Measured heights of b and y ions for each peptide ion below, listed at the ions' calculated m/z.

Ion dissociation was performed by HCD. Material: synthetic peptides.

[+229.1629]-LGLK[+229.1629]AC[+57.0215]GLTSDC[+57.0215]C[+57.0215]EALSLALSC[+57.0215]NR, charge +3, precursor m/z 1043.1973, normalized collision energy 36
175.119	0.41 = y1
343.254	0.61 = b1
400.276	0.13 = b2
435.812	0.13 = b4^2+
449.193	0.12 = y3
513.360	0.21 = b3
536.225	0.39 = y4
551.346	0.19 = b6^2+
579.857	0.35 = b7^2+
636.399	0.60 = b8^2+
649.309	0.28 = y5
686.923	0.27 = b9^2+
720.346	0.56 = y6
730.439	0.16 = b10^2+
787.952	1.00 = b11^2+
833.430	0.41 = y7
867.968	0.29 = b12^2+
870.618	0.13 = b4
920.462	0.87 = y8
947.983	0.24 = b13^2+
1012.504	0.69 = b14^2+
1033.546	0.43 = y9
1048.023	0.59 = b15^2+
1104.583	0.90 = y10
1233.626	0.36 = y11
1393.656	0.30 = y12
1553.687	0.29 = y13

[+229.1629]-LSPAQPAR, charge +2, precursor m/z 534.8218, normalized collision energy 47
175.119	1.00 = y1
246.156	0.03 = y2
343.209	0.31 = y3
343.254	0.45 = b1
430.286	0.78 = b2
471.267	0.03 = y4
542.305	0.06 = y5
598.376	0.47 = b4
639.357	0.28 = y6

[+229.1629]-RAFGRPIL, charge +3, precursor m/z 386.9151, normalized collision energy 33
132.102	1.00 = y1
193.639	0.81 = b1^2+
229.158	0.25 = b2^2+
245.186	0.06 = y2
302.692	0.12 = b3^2+
331.203	0.25 = b4^2+
342.239	0.25 = y3
409.253	0.19 = b5^2+
457.780	0.75 = b6^2+
498.340	0.06 = y4
555.361	0.88 = y5
661.398	0.12 = b4
702.430	0.44 = y6
773.467	0.31 = y7

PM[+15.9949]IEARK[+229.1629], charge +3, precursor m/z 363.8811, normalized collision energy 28
245.095	0.19 = b2
302.211	0.74 = y3^2+
358.180	0.02 = b3
366.732	0.21 = y4^2+
376.276	0.16 = y1
423.274	1.00 = y5^2+
487.222	0.02 = b4
496.792	0.58 = y6^2+

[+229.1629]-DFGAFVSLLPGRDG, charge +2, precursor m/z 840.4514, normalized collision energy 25
345.197	0.45 = b1
492.266	0.19 = b2
501.242	0.60 = y5
614.326	0.14 = y6
620.324	0.13 = b4
745.422	0.42 = b12^2+
767.393	0.17 = b5
802.935	1.00 = b13^2+
814.442	0.28 = y8
866.461	0.21 = b6
913.510	0.10 = y9
1060.579	0.12 = y10
1066.577	0.16 = b8
1179.661	0.46 = b9
1188.637	0.13 = y12
1335.706	0.27 = y13

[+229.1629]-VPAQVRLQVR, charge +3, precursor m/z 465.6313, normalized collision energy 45
175.119	0.55 = y1
274.187	0.07 = y2
329.239	1.00 = b1
336.219	0.01 = y5^2+
385.753	0.01 = y6^2+
402.246	0.09 = y3
426.291	0.07 = b2
440.782	0.11 = b6^2+
449.783	0.01 = y7^2+
485.301	0.02 = y8^2+
497.328	0.35 = b3
515.330	0.20 = y4
533.828	0.22 = y9^2+
561.353	0.03 = b8^2+
625.387	0.13 = b4
724.456	0.03 = b5
1066.648	0.03 = y9

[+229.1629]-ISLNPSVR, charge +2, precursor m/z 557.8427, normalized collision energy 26
175.119	1.00 = y1
274.187	0.06 = y2
343.254	0.64 = b1
430.286	0.27 = b2
458.272	0.23 = y4
543.370	0.21 = b3
572.315	0.10 = y5
657.413	0.90 = b4
685.399	0.12 = y6
772.431	0.92 = y7
841.498	0.35 = b6
940.567	0.49 = b7

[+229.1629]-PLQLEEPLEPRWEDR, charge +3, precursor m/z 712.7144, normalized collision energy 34
175.119	1.00 = y1
290.146	0.38 = y2
327.223	0.02 = b1
419.188	0.02 = y3
429.714	0.98 = y6^2+
440.307	0.26 = b2
568.366	0.54 = b3
599.304	0.51 = y9^2+
605.268	0.14 = y4
663.826	0.13 = y10^2+
681.450	0.33 = b4
728.347	0.03 = y11^2+
761.369	0.53 = y5
766.438	0.05 = b11^2+
784.889	0.05 = y12^2+
810.492	0.44 = b5
848.918	0.06 = y13^2+
858.422	0.12 = y6
905.460	0.05 = y14^2+
923.999	0.11 = b13^2+
939.535	0.55 = b6
981.512	0.34 = b14^2+
1036.588	0.03 = b7
1149.672	0.06 = b8
1197.601	0.04 = y9
1278.714	0.16 = b9

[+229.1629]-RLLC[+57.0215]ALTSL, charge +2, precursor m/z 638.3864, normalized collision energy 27
132.102	0.04 = y1
219.134	0.31 = y2
320.182	0.16 = y3
386.271	0.04 = b1
386.739	0.06 = b4^2+
422.257	0.10 = b5^2+
478.799	0.41 = b6^2+
499.355	0.02 = b2
529.323	1.00 = b7^2+
572.839	0.90 = b8^2+
612.439	0.04 = b3
772.470	0.01 = b4
843.507	0.06 = b5
956.591	0.20 = b6
1057.639	0.15 = b7

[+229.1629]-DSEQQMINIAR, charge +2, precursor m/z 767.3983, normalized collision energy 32
175.119	1.00 = y1
246.156	0.15 = y2
345.197	0.51 = b1
359.240	0.10 = y3
432.229	0.19 = b2
473.283	0.14 = y4
561.272	0.48 = b3
586.367	0.11 = y5
689.330	0.42 = b4
717.408	0.15 = y6

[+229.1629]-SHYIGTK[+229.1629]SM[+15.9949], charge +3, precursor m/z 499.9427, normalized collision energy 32
166.053	0.09 = y1
227.634	0.08 = b2^2+
253.085	0.07 = y2
309.166	0.29 = b3^2+
317.202	0.05 = b1
356.199	0.02 = y4^2+
365.708	0.05 = b4^2+
384.710	0.02 = y5^2+
394.219	0.07 = b5^2+
441.252	0.02 = y6^2+
444.742	0.01 = b6^2+
454.261	1.00 = b2
610.343	0.08 = y3
617.324	0.52 = b3
623.371	0.14 = b7^2+
666.887	0.04 = b8^2+
711.391	0.07 = y4
730.409	0.06 = b4
768.412	0.43 = y5
787.430	0.03 = b5
881.496	0.07 = y6

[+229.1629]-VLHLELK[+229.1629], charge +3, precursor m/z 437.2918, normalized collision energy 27
245.184	0.01 = y2^2+
290.194	1.00 = b3^2+
329.239	0.05 = b1
346.736	0.31 = b4^2+
366.247	0.08 = y4^2+
376.276	0.30 = y1
411.258	0.62 = b5^2+
434.776	0.04 = y5^2+
442.323	0.39 = b2
467.800	0.07 = b6^2+
489.360	0.67 = y2
579.382	0.48 = b3
618.402	0.49 = y3
692.466	0.01 = b4
731.486	0.10 = y4

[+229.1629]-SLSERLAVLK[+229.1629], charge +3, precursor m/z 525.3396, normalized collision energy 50
317.202	0.82 = b1
376.276	1.00 = y1
401.735	0.33 = b5^2+
430.286	0.73 = b2
458.277	0.07 = b6^2+
464.829	0.04 = y6^2+
489.360	0.82 = y2
493.795	0.10 = b7^2+
517.318	0.77 = b3
543.329	0.05 = b8^2+
572.866	0.02 = y8^2+
588.428	0.30 = y3
646.361	0.52 = b4
659.465	0.31 = y4
772.549	0.13 = y5
802.462	0.06 = b5
915.546	0.02 = b6
986.583	0.04 = b7
1085.652	0.02 = b8

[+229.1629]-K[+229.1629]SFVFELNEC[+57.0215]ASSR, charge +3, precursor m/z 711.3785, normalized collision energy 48
175.119	0.61 = y1
262.151	0.13 = y2
294.218	0.22 = b1^2+
337.734	0.61 = b2^2+
349.183	0.14 = y3
411.268	1.00 = b3^2+
420.220	0.16 = y4
460.802	0.54 = b4^2+
534.336	0.25 = b5^2+
580.251	0.25 = y5
587.428	0.18 = b1
598.858	0.39 = b6^2+
655.400	0.07 = b7^2+
674.460	0.10 = b2
709.293	0.08 = y6
712.421	0.03 = b8^2+
821.529	0.09 = b3
823.336	0.10 = y7
920.597	0.07 = b4
936.420	0.07 = y8
1067.665	0.02 = b5
1196.708	0.03 = b6
1212.531	0.03 = y10